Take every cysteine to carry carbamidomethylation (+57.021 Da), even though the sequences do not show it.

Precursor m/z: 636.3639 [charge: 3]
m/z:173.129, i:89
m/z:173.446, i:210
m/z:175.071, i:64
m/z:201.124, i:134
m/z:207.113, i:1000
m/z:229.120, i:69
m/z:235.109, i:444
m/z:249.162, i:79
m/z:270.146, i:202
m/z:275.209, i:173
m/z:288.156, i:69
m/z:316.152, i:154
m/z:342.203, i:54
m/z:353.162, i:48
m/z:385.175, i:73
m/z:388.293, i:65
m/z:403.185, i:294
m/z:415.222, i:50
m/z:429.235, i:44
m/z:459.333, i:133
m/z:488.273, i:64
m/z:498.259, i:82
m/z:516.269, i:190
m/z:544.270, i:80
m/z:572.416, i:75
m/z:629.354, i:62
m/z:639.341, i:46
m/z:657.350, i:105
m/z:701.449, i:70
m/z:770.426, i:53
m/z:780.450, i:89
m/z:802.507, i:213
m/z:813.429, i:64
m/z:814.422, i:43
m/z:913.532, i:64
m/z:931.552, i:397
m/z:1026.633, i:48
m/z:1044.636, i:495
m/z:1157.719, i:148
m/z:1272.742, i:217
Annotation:
y2 +KK 275.209
y3 +I 388.293
y4 +A 459.333
y5 +I 572.416
y7 +TE 802.507
y8 +E 931.552
y9 +L 1044.636
y10 +I 1157.719
y11 +D 1272.742
y14(2+) +SSL 780.450
b2 +AY 235.109
y8-H2O 913.532
y9-H2O 1026.633
a2 207.113
IS-CO internal 173.129
SS internal 175.071
IS internal 201.124
LD internal 229.120
ISS-H2O internal 270.146
ISS internal 288.156
SLD internal 316.152
LDI internal 342.203
SSLD internal 403.185
TEIA internal 415.222
SLDI internal 429.235
Top candidate: AYISSLDILETEIAIKK
Confidence: almost certain
Chemical formula: C87H147N19O28; Theoretical neutral mass: 1906.0663 Da; Mass error: +1.9 ppm; Protein match: Aspartate--ammonia ligase (asnA, P58824); Position in protein: 2-18; Species: Fusobacterium nucleatum; Order taken from the database: A1-Y2, S4-L6, T11-E12

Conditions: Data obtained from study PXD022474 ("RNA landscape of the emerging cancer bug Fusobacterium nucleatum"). Taxon: Fusobacterium nucleatum subsp. nucleatum ATCC 23726. Recorded for this sample: strain: ATCC 23726. enzyme=trypsin. Spectra were acquired by HCD fragmentation; the instrument was Orbitrap Fusion.